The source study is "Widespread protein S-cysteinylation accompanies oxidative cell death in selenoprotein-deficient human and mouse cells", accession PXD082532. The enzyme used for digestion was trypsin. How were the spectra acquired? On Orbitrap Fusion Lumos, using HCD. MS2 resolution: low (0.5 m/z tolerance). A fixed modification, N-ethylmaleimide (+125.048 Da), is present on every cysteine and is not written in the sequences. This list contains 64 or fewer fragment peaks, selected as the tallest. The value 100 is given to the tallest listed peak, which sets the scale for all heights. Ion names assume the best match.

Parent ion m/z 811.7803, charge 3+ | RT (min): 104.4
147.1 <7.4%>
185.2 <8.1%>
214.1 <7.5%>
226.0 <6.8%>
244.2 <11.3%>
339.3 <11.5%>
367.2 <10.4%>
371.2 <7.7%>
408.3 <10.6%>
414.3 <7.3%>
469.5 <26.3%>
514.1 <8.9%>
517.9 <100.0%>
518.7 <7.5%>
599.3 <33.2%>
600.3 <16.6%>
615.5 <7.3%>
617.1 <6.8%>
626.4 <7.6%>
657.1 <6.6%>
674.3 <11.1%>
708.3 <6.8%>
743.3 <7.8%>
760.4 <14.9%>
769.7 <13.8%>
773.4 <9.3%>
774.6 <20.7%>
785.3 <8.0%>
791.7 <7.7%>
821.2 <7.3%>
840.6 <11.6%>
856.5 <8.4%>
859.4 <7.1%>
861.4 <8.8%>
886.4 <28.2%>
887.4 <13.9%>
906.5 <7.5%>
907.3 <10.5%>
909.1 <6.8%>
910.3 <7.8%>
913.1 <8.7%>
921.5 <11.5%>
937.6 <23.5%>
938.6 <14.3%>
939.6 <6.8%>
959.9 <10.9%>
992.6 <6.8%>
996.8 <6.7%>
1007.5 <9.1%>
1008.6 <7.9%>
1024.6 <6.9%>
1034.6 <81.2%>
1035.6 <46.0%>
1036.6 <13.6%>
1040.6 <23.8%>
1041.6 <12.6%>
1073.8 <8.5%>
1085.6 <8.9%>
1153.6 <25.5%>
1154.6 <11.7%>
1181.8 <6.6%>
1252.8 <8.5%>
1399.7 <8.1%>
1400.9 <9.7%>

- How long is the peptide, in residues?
  Length: 24 residues.

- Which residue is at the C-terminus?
  K, that is, lysine.

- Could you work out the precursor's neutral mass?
  First m/z − 1.00728, then × 3: 2432.319 Da.

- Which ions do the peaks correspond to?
  147.1 = y1, 185.2 = a2, 469.5 = y9^2+, 517.9 = y10^2+, 599.3 = y5, 600.3 = y5 13C, 626.4 = b7, 773.4 = b8, 774.6 = y15^2+, 840.6 = y8, 861.4 = b18^2+, 886.4 = b9, 887.4 = b9 13C, 909.1 = b19-H2O^2+, 937.6 = y9, 938.6 = y9 13C, 1034.6 = y10, 1035.6 = y10 13C, 1040.6 = b11, 1041.6 = b11 13C, 1073.8 = y21-H2O^2+, 1153.6 = b12, 1154.6 = b12 13C, 1181.8 = y11, 1252.8 = b13, 1399.7 = b14

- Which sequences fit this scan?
  LVGGADLM[Oxidation]LPGLVM[Oxidation]PPAGLPQVQK [0.99]

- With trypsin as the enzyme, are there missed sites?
  No missed cleavages.

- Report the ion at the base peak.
  That's y10^2+ at m/z 517.9, in other words the last 10 residues (PPAGLPQVQK), charge 2+.

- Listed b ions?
  b7, b8, b9, b11, b12, b13, b14 and b18.

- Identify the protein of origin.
  Eukaryotic translation initiation factor 2D (EIF2D, P41214, Homo sapiens), residues 106 to 129.